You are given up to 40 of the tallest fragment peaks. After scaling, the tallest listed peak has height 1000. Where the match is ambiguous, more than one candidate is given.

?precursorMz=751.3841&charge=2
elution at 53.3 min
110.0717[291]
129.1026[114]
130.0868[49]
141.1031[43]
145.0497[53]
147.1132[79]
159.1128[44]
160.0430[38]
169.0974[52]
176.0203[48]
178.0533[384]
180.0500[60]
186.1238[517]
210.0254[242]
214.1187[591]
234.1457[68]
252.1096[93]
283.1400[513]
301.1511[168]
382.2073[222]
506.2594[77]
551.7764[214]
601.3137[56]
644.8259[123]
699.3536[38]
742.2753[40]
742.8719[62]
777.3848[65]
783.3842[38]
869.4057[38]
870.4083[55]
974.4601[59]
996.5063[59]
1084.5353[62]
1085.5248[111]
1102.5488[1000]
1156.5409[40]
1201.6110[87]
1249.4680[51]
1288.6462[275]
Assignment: NVSVPIDRDTGNSK - 99%
Calculated mass: 1500.7532 Da; Precursor error: +0.3 ppm; Explained intensity: 73%; Bond coverage: 7 of 13; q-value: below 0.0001; Observed mass: 1500.754 Da
Fragment ions: 147.1132 y1, 234.1457 y2, 506.2594 y5, 777.3848 y7, 1102.5488 y10, 551.7764 y10++, 1201.6110 y11, 601.3137 y11++, 1288.6462 y12, 644.8259 y12++, 214.1187 b2, 301.1511 b3, 996.5063 b9, 129.1026 y1-H2O, 130.0868 y1-NH3, 1084.5353 y10-H2O, 1085.5248 y10-NH3, 283.1400 b3-H2O, 382.2073 b4-H2O, 186.1238 a2, 742.8719 precursor-NH3++

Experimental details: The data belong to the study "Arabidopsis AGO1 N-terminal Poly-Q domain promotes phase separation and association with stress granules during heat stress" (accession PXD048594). Species: Arabidopsis thaliana. Conditions of this sample: material: seedlings, GFP immunoprecipitate. The peptides result from digestion with trypsin. The peptides were measured on Q Exactive Plus.